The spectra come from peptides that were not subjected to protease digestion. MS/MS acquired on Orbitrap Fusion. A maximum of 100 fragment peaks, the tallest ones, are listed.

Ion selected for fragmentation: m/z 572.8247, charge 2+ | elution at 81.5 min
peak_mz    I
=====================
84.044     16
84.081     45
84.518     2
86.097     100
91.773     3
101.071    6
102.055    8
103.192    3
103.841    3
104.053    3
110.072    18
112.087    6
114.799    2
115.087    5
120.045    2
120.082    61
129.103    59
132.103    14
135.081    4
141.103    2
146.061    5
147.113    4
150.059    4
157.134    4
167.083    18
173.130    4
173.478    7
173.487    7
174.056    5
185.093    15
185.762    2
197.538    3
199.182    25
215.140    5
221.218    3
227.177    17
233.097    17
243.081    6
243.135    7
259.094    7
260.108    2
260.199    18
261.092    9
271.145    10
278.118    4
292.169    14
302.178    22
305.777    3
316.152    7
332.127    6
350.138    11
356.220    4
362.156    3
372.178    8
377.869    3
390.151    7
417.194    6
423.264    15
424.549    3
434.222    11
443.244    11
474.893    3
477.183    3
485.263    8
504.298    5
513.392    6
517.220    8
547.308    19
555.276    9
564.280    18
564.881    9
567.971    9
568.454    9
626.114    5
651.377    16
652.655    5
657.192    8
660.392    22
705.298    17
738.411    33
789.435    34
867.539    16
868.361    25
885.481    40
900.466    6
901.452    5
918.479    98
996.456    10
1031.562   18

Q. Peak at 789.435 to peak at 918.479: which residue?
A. Here the gap is 129.044, a match for glutamate (E) with its residue mass of 129.043.

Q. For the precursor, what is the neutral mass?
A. A neutral mass of 1143.635 Da follows from (m/z − 1.00728) × 2.

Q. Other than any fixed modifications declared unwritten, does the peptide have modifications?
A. None.

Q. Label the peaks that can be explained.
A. 86.10 is imm L/I, 918.48 is y7, 789.44 is y6, 199.18 is a2, 660.39 is y5, 547.31 is y4, 1031.56 is y8, 227.18 is b2, 84.04 is imm E-H2O, 867.54 is b7, 434.22 is y3, 261.09 is y2-NH3, 485.26 is b4, 372.18 is int. LEE, 102.06 is imm E, 900.47 is y7-H2O, 101.07 is imm Q, 112.09 is imm R-NH3, 417.19 is y3-NH3, 901.45 is y7-NH3, 278.12 is y2, 150.06 is y1, 356.22 is b3, 104.05 is imm M, 260.11 is y2-H2O

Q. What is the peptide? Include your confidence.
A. {"ILEEIIRQM": "99%"}
Likely co-fragmented peptide: EMFSDIYKI [z=2] - 132.10 is y1, 260.20 is y2, 423.26 is y3, 651.38 is y5, 738.41 is y6, 885.48 is y7